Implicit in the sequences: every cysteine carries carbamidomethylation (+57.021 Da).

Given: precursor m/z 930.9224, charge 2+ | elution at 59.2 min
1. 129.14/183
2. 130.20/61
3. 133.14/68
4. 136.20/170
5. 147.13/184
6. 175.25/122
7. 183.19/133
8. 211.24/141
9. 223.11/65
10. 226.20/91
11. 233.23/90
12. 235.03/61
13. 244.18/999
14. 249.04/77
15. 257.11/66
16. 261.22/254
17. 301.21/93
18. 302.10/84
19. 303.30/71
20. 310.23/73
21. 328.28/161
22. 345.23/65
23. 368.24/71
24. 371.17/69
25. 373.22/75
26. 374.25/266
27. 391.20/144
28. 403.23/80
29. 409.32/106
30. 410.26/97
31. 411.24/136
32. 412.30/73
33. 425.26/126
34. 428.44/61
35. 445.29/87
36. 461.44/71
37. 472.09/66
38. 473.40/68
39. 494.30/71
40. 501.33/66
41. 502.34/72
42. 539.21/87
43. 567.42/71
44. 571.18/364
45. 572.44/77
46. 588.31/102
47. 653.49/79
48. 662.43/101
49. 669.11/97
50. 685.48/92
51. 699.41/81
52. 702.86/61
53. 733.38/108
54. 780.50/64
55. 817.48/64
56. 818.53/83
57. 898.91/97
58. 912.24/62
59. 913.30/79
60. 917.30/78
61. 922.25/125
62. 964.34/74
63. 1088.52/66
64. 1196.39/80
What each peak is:
- 147.13: y1 +K
- 244.18: y2 +P
- 571.18: y5 +PDD
- 699.41: y7 +GA
- 917.30: y8 +W(+31.99)
- 1088.52: y10 +GN
- 261.22: b2 +YP
- 374.25: b3 +L
- 473.40: b4 +V
- 588.31: b5 +D
- 129.14: y1-H2O
- 226.20: y2-H2O
- 233.23: a2
- 445.29: a4
- 922.25: prec-H2O²⁺
Call: YPLVDGQGNW(+31.99)GAPDDPK (probable)
Molecular formula: C82H117N21O29
Theoretical neutral mass: 1859.8326 Da
Precursor mass error: -1.3 ppm
Explained intensity: 42%
Cleavages seen: 10 of 16

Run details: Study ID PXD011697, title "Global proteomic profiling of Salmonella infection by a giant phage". The sample: organism: Salmonella enterica serovar Typhimurium; material: cells; medium: M9CA medium with glucose. Peptides were generated by digestion with trypsin. Source instrument: Orbitrap Fusion Lumos. The fragment scans are low resolution (about ±0.5 m/z).